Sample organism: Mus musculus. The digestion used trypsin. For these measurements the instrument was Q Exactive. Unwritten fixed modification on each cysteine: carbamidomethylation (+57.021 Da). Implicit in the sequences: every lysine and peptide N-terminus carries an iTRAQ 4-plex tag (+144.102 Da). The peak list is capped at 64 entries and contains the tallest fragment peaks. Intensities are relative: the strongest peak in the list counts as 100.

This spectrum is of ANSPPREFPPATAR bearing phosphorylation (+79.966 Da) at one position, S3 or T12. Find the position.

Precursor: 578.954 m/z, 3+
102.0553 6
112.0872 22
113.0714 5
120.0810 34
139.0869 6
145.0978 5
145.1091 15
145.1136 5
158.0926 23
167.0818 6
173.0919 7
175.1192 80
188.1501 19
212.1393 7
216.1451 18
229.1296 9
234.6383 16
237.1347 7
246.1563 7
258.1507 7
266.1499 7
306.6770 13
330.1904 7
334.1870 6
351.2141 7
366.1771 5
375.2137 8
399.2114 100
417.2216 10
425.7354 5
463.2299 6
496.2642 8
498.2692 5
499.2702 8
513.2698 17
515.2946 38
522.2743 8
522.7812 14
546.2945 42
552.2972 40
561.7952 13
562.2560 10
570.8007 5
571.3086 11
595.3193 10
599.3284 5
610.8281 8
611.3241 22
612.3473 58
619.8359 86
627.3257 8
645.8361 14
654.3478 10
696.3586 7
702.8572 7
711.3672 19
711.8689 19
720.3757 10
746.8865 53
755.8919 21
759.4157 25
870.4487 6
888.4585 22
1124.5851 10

A fit to y5 at 515.2946, y6 at 612.3473 and y11^2 at 619.8359 is obtained with S3 and not with T12. Assigned site S3: ANS(ph)PPREFPPATAR.

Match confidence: 0.99
Fragment annotation: 399.2114 = b3-98, 619.8359 = y11^2, 175.1192 = y1, 612.3473 = y6, 546.2945 = parent-98^3, 515.2946 = y5, 120.0810 = imm F, 759.4157 = y7, 158.0926 = y1-17, 888.4585 = y8, 112.0872 = imm R-17, 611.3241 = y11-17^2, 711.8689 = y13-98^2 13C, 188.1501 = a1, 711.3672 = y13-98^2, 216.1451 = b1, 513.2698 = b8-98^2, 145.1091 = tag ion, 645.8361 = b11-98^2, 522.7812 = y9^2, 561.7952 = b9-98^2, 306.6770 = y6^2, 571.3086 = y10^2, 595.3193 = y6-17, 562.2560 = b8^2, 654.3478 = y12-98^2, 1124.5851 = y10-17, 229.1296 = y2-17, 627.3257 = internal PPREF, 610.8281 = y11-18^2, 496.2642 = b4-98, 375.2137 = b6-98^2, 330.1904 = b2, 696.3586 = b12-98^2, 246.1563 = y2, 351.2141 = internal PPR, 266.1499 = internal PPA, 173.0919 = internal AT, 258.1507 = y5^2, 102.0553 = imm E, 870.4487 = y8-18, 498.2692 = y5-17, 145.0978 = internal AT-28